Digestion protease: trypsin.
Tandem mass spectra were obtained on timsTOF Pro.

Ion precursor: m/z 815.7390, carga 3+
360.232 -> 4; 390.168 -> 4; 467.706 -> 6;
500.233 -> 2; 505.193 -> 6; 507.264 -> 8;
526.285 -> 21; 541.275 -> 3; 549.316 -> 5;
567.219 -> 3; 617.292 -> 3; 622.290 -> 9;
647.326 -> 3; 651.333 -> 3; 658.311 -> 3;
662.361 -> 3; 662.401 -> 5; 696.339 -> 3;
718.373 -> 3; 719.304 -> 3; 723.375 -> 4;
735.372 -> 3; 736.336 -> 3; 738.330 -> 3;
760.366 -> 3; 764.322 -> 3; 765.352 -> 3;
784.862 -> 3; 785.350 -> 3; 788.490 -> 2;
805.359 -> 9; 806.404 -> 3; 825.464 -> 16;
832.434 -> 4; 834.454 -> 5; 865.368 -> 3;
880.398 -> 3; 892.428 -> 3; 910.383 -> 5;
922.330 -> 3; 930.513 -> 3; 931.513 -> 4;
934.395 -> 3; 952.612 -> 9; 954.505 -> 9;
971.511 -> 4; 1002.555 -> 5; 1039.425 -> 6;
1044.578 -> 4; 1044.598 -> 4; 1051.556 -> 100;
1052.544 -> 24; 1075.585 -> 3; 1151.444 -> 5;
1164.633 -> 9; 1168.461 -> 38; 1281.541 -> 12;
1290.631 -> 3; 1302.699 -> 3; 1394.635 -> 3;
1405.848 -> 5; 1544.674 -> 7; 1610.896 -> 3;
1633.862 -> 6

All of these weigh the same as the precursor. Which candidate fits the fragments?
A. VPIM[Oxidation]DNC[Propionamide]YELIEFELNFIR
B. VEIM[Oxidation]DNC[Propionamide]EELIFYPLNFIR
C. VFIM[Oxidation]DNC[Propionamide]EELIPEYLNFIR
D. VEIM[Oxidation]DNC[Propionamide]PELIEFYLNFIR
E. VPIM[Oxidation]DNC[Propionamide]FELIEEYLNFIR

Answer: C

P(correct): 0.99
Peak labels: 360.232: b3, 390.168: int. PEY, 507.264: b4, 526.285: y8^2, 549.316: y4, 617.292: int. PEYLN, 622.290: b5, 662.401: y5, 719.304: b6-NH3, 736.336: b6, 825.464: y6, 910.383: b7, 954.505: y7, 1039.425: b8, 1051.556: y8, 1151.444: b9-NH3, 1164.633: y9, 1168.461: b9, 1281.541: b10, 1394.635: b11